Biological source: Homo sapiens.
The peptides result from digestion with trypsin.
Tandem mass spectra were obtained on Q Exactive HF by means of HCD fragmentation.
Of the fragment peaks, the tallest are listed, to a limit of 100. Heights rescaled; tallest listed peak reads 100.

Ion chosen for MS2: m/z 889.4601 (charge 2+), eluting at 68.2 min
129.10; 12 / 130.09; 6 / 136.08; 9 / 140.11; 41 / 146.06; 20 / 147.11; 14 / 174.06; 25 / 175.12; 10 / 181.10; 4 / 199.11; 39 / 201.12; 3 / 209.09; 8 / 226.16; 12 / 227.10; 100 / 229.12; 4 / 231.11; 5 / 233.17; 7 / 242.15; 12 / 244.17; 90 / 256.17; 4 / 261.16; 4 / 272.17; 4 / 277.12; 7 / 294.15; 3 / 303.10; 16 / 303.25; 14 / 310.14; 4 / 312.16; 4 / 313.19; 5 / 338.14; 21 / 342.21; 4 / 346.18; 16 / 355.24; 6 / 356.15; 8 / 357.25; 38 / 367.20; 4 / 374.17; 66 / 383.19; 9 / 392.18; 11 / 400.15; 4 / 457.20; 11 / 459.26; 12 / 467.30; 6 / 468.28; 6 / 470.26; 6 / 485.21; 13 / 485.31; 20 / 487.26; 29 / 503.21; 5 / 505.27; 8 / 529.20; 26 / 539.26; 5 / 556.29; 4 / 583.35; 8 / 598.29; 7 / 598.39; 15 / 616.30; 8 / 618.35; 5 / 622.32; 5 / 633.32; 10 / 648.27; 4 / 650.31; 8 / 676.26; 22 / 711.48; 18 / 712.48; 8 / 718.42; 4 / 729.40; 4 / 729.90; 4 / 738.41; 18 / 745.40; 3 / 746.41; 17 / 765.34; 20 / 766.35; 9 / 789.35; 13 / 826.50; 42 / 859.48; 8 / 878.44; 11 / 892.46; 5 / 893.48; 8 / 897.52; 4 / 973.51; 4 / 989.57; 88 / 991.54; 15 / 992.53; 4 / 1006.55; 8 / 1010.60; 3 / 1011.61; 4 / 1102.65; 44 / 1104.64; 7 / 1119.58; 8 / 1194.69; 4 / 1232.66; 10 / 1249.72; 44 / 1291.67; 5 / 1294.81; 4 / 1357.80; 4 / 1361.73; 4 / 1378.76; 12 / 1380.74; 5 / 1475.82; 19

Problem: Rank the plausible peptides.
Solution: (ac)-MEPEFLYDLLQLPK
Conf.: almost certain, 99%

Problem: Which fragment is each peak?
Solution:
  227.10 internal EP
  244.17 y2
  989.57 y8
  374.17 internal PEF
  1249.72 y10
  1102.65 y9
  826.50 y7
  199.11 internal EP-CO
  357.25 y3
  487.26 internal PEFL
  529.20 b4
  174.06 b1
  676.26 b5
  338.14 internal EPE-H2O
  485.31 y4
  146.06 a1
  1475.82 y12
  738.41 y12++
  711.48 y6
  303.10 b2
  598.39 y5
  147.11 y1
  789.35 b6
  1378.76 y11
  226.16 y2-H2O
  129.10 y1-H2O
  242.15 internal LQ
  392.18 internal LYD
  136.08 immonium Y
  209.09 internal EP-H2O
  356.15 internal EPE
  505.27 internal LYDL
  277.12 internal EF
  233.17 internal FL-CO
  470.26 internal DLLQ
  355.24 internal LLQ
  468.28 y4-NH3
  130.09 y1-NH3
  467.30 y4-H2O
  729.90 y12-NH3++
  229.12 internal DL
  648.27 a5
  342.21 internal DLL
  261.16 internal FL
  400.15 b3
  201.12 internal DL-CO